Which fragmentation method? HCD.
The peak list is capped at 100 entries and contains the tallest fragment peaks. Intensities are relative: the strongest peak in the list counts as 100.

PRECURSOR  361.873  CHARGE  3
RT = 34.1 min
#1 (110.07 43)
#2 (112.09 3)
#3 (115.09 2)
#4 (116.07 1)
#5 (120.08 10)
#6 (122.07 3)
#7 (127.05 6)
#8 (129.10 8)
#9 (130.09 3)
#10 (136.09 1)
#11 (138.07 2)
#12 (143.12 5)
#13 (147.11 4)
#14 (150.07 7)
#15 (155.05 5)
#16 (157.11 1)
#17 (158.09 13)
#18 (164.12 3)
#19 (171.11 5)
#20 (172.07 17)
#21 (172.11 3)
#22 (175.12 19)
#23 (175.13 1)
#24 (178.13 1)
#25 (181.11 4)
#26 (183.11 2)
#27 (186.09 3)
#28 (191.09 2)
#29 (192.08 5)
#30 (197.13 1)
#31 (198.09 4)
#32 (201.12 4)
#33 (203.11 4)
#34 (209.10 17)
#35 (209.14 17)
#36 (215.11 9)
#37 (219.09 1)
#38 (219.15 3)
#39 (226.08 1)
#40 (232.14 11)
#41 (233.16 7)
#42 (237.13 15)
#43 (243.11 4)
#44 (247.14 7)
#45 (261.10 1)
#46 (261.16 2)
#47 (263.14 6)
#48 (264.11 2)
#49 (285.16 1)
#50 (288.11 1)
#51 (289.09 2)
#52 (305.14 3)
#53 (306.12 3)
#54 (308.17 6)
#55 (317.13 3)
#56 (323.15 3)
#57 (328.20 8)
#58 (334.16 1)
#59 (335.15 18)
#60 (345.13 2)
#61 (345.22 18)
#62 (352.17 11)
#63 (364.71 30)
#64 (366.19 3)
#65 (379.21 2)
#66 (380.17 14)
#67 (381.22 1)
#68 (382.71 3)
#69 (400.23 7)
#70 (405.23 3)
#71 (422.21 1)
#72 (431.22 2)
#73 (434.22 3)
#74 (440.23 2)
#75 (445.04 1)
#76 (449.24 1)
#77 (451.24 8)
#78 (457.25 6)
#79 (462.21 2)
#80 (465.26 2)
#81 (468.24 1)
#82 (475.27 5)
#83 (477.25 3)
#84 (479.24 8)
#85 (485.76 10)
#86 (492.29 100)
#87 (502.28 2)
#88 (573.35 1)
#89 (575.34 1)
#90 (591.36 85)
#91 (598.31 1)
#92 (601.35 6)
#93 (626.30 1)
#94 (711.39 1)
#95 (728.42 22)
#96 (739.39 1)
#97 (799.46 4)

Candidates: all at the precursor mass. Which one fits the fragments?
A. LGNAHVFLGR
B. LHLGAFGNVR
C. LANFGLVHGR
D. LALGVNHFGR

(A)
Matched b and y ion counts: 14 for A, 3 for B, 3 for C and 4 for D.

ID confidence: confident, 99%
Peak annotations: 492.29 -> y4 | 591.36 -> y5 | 110.07 -> imm H | 364.71 -> y6 2+ | 728.42 -> y6 | 175.12 -> y1 | 345.22 -> y3 | 209.14 -> int(HV-CO) | 172.07 -> int(GN) | 209.10 -> int(AH) | 237.13 -> int(HV) | 380.17 -> int(GNAH) | 158.09 -> y1-NH3 | 232.14 -> y2 | 485.76 -> y9 2+ | 120.08 -> imm F | 215.11 -> y2-NH3 | 328.20 -> y3-NH3 | 233.16 -> int(FL-CO) | 247.14 -> int(VF) | 400.23 -> y7 2+ | 457.25 -> y8 2+ | 308.17 -> int(AHV) | 475.27 -> y4-NH3 | 143.12 -> a2 | 171.11 -> b2 | 799.46 -> y7 | 181.11 -> int(AH-CO) | 243.11 -> int(GNA) | 323.15 -> int(NAH) | 186.09 -> int(NA) | 219.15 -> int(VF-CO) | 477.25 -> y9-NH3 2+ | 112.09 -> imm R-NH3 | 261.16 -> int(FL) | 739.39 -> b7 | 422.21 -> int(NAHV) | 157.11 -> y1-H2O | 711.39 -> y6-NH3 | 285.16 -> b3